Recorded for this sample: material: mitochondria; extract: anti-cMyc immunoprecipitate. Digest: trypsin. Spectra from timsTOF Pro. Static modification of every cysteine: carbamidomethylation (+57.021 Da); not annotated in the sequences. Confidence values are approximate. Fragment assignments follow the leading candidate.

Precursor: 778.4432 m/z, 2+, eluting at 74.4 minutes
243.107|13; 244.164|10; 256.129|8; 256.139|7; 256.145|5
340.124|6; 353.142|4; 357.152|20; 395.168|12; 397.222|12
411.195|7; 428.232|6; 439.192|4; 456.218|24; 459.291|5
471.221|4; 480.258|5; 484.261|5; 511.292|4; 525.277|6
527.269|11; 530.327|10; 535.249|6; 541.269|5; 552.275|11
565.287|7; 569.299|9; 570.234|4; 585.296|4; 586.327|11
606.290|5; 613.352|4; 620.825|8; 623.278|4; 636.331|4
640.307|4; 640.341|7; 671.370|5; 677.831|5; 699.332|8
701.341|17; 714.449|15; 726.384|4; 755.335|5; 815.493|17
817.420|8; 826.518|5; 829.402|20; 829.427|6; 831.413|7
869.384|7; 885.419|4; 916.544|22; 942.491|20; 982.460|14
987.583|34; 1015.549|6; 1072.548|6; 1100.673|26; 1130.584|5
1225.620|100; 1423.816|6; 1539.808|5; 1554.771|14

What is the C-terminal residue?
Lysine (K)

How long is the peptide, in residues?
15 residues.

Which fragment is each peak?
459.291: y4, 530.327: y5, 714.449: y7, 815.493: y8, 916.544: y9, 987.583: y10, 1100.673: y11, 243.107: b2, 357.152: b3, 456.218: b4, 569.299: b5, 640.341: b6, 1423.816: y14-H2O, 340.124: b3-NH3, 439.192: b4-NH3, 552.275: b5-NH3

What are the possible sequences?
* NQNVLATTAIANVVK (99%)

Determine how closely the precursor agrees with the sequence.
The calculated value is m/z 778.4438, and the resulting error is -0.7 ppm.